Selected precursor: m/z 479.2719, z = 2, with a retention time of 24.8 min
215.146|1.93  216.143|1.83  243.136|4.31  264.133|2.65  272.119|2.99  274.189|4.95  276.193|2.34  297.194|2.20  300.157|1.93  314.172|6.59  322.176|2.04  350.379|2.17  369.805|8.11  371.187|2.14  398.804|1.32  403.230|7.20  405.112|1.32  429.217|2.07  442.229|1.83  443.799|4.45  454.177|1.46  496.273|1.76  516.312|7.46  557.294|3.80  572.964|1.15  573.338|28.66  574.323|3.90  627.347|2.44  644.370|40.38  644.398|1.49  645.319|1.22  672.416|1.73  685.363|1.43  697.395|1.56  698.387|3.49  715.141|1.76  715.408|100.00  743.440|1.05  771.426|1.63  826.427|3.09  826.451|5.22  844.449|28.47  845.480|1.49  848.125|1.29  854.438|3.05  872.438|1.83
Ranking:
1. LEAAGLEVR [near certain]
PTMs: none; Backbone bonds with an ion: 7 of 8; Protein match: Riboflavin biosynthesis protein RibD (CCNA_00929, A0A0H3C5Y7); Position in protein: 128-136; Species: Caulobacter vibrioides; Residues the ladder does not order: V8-R9
Labelled peaks:
215.146|1.93 [n/a]  216.143|1.83 [n/a]  243.136|4.31 [b(2)]  264.133|2.65 [n/a]  272.119|2.99 [n/a]  274.189|4.95 [y(2)]  276.193|2.34 [n/a]  297.194|2.20 [n/a]  300.157|1.93 [int(GLE)]  314.172|6.59 [b(3)]  322.176|2.04 [n/a]  350.379|2.17 [n/a]  369.805|8.11 [n/a]  371.187|2.14 [n/a]  398.804|1.32 [n/a]  403.230|7.20 [y(3)]  405.112|1.32 [n/a]  429.217|2.07 [n/a]  442.229|1.83 [b(5)]  443.799|4.45 [n/a]  454.177|1.46 [n/a]  496.273|1.76 [n/a]  516.312|7.46 [y(4)]  557.294|3.80 [n/a]  572.964|1.15 [n/a]  573.338|28.66 [y(5)]  574.323|3.90 [n/a]  627.347|2.44 [y(6)-NH3]  644.370|40.38 [y(6)]  644.398|1.49 [n/a]  645.319|1.22 [n/a]  672.416|1.73 [n/a]  685.363|1.43 [n/a]  697.395|1.56 [y(7)-H2O]  698.387|3.49 [y(7)-NH3]  715.141|1.76 [n/a]  715.408|100.00 [y(7)]  743.440|1.05 [n/a]  771.426|1.63 [n/a]  826.427|3.09 [n/a]  826.451|5.22 [y(8)-H2O]  844.449|28.47 [y(8)]  845.480|1.49 [n/a]  848.125|1.29 [n/a]  854.438|3.05 [n/a]  872.438|1.83 [n/a]

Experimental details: The sample material stems from Caulobacter vibrioides NA1000. Sample conditions: strain: NA1000; medium: PYE. Digestion: trypsin. The experiment used timsTOF Pro as its mass spectrometer.